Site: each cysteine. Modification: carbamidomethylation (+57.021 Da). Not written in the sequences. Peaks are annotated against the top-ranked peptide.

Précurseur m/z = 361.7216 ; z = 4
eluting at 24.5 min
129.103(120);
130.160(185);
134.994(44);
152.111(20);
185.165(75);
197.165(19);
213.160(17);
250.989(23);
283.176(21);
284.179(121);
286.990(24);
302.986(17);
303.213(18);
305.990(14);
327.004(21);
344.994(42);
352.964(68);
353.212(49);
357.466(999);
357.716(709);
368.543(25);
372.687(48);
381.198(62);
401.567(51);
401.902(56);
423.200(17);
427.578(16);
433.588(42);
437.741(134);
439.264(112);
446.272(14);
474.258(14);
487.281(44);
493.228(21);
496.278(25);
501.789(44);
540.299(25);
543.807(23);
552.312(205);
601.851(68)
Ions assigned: 357.466 prec-NH3++++; 357.716 prec-NH3++++ isotope; 552.312 y9++; 437.741 y7++; 129.103 y1-H2O; 439.264 y11+++; 185.165 internal LV-CO; 601.851 y10++; 381.198 y6++; 401.902 y10+++ isotope; 401.567 y10+++; 372.687 y6-NH3++; 501.789 y8++; 368.543 y9+++; 152.111 y2++; 303.213 y2; 213.160 internal LV
Match: KLVTKLQNSERK, 0.99
Theoretical neutral mass: 1442.8569 Da
Explained intensity: 76%
Backbone bonds with an ion: 7 of 11
Taxon: Homo sapiens
Measured neutral mass: 1442.857 Da

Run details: Sampled organism(s): Homo sapiens. Enzyme used for proteolysis: trypsin. Fragmentation mode: HCD.